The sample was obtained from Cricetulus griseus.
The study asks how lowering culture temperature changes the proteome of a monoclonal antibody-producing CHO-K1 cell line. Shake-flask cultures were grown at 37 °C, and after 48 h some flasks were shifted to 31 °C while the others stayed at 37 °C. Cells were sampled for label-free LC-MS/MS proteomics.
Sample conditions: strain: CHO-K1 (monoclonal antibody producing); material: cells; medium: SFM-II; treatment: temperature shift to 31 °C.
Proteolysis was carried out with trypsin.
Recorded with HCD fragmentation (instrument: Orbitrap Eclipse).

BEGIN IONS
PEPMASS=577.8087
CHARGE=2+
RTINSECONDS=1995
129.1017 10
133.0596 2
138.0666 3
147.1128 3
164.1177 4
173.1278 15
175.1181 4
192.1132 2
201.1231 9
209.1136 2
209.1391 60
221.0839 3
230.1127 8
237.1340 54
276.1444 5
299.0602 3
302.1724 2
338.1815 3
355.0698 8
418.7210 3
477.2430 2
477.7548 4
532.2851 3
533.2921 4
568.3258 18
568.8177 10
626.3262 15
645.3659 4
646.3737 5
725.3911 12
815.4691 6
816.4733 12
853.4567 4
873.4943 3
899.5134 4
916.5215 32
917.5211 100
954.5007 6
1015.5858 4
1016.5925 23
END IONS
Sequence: SLTQVGGDHIK (confidence 99%)
PTMs: none
Mass error: -5.4 ppm
Share of listed intensity explained: 17%
Bond coverage: 5 of 10
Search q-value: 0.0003
Order not fixed by the main ion series: S1-L2, G6-I10
Annotated peaks: [(129.10, "y1-H2O"), (147.11, "y1"), (173.13, "a2"), (201.12, "b2"), (302.17, "b3"), (418.72, "y8-NH3^2"), (477.75, "y9^2"), (626.33, "y6"), (725.39, "y7"), (853.46, "y8"), (954.50, "y9")]
Likely interfering peptide: HVTGIITQGAR (2+), giving y1 175.12, b2 237.13, b3 338.18, y5 532.29, y6 645.37, y8 815.47, y9 916.52, y10 1015.59